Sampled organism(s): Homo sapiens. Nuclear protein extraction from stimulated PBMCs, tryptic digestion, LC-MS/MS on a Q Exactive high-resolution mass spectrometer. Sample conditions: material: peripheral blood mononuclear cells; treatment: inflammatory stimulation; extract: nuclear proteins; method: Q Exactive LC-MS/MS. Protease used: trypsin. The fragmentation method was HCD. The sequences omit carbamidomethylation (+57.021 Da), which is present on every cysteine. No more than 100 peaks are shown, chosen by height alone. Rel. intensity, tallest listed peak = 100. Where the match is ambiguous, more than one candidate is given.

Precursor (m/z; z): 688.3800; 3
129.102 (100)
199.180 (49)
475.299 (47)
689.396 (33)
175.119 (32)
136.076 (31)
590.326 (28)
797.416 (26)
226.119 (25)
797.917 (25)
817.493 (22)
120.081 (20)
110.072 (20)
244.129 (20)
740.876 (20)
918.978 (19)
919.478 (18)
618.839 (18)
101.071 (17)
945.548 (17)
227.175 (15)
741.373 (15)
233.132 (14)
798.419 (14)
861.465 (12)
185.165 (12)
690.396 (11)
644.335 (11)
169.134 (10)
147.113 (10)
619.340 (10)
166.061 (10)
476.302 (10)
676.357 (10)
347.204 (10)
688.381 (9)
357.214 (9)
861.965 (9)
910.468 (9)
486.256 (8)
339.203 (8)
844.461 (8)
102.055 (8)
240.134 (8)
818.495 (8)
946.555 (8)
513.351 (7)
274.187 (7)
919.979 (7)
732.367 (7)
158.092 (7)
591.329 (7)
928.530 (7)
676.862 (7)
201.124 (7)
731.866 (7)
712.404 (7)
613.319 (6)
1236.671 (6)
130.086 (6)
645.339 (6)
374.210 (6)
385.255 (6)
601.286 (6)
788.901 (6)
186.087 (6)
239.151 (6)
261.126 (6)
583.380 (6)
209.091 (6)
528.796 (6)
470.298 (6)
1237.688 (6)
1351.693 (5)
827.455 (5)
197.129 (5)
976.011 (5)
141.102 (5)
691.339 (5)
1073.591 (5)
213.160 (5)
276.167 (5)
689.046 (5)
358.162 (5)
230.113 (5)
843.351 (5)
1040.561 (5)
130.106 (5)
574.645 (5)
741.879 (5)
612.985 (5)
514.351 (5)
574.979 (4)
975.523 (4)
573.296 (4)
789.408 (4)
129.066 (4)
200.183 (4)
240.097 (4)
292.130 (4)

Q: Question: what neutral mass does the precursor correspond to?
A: 2062.118 Da, which is the difference m/z − 1.00728 multiplied by 3.

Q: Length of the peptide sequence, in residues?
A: It has 17 residues.

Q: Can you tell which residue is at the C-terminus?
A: Arginine, i.e. R.

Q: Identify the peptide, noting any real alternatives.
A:
#1 ILDKLEDYQQKVDKATR [90%]

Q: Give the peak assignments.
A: imm. Q at 101.07, imm. E at 102.06, imm. Y at 136.08, y1-NH3 at 158.09, y1 at 175.12, a2 at 199.18, a2 M+1 at 200.18, b2 at 227.18, internal DK at 244.13, y2 at 276.17, internal YQ at 292.13, y3 at 347.20, internal LDK at 357.21, internal LED at 358.16, b4 at 470.30, y4 at 475.30, y4 M+1 at 476.30, internal DKLE at 486.26, y9-NH3++ at 528.80, y5-NH3 at 573.30, y14+++ at 574.65, y14+++ M+1 at 574.98, b5 at 583.38, y5 at 590.33, y5 M+1 at 591.33, y15+++ at 612.99, y15+++ M+1 at 613.32, y10++ at 618.84, y10++ M+1 at 619.34, y11++ at 676.36, y11++ M+1 at 676.86, parent+++ at 688.38, y12-H2O++ at 731.87, y12-NH3++ at 732.37, y12++ at 740.88, y12++ M+1 at 741.37, y12++ M+2 at 741.88, y13-NH3++ at 788.90, y13-NH3++ M+1 at 789.41, y13++ at 797.42, y13++ M+1 at 797.92, y13++ M+2 at 798.42, y7 at 817.49, y7 M+1 at 818.50, b7 at 827.46, y14++ at 861.47, y14++ M+1 at 861.97, y15-NH3++ at 910.47, y15++ at 918.98, y15++ M+1 at 919.48, y15++ M+2 at 919.98, y8-NH3 at 928.53, y8 at 945.55, y8 M+1 at 946.56, y16++ at 975.52, y10 at 1236.67, y11 at 1351.69